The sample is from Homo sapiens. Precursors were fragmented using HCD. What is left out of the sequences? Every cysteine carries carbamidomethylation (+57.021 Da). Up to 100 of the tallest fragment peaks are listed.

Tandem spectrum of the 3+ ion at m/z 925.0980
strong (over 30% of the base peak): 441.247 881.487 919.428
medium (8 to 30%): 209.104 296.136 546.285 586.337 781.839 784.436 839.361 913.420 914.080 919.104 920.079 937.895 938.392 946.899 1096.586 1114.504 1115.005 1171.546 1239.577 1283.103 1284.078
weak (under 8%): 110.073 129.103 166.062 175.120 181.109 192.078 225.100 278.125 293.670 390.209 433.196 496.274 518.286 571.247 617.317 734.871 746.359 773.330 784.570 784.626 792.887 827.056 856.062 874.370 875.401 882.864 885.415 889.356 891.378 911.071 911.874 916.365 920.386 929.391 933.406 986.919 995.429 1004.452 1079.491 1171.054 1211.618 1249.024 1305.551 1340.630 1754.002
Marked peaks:
imm(H) 110.073
y1 175.120
a2 181.109
b2 209.104
int. HS 225.100
b3-H2O 278.125
y5^2 293.670
b3 296.136
y3 390.209
b4 433.196
y8^2 441.247
y9-H2O^2 496.274
a5 518.286
b5 546.285
y5 586.337
b6 617.317
y13^2 734.871
b7 746.359
b14-NH3^2 773.330
b14^2 781.839
y7 784.436
b15^2 839.361
b16-NH3^2 874.370
b8 875.401
y8 881.487
b16^2 882.864
y16^2 885.415
parent-H2O^3 919.104
parent-NH3^3 919.428
b17-H2O^2 937.895
b17-NH3^2 938.392
b17^2 946.899
b18-NH3^2 986.919
b18^2 995.429
b9 1004.452
y10 1096.586
y20^2 1114.504
y20^2 M+1 1115.005
y21^2 1171.054
y21^2 M+1 1171.546
y11 1211.618
y22^2 1239.577
y23^2 1283.103
b12 1305.551
y12 1340.630
Best hit: AHSHLAEEEGEDKEDSQPPTPVSQR 99%
Modified residues: none
Formula: C114H177N35O46
Intensity explained: 82%
Source protein: Zinc finger protein ubi-d4 (DPF2, Q92785)
Order not fixed by the main ion series: A1-H2, G10-D12, P19-T20, P21-V22, S23-Q24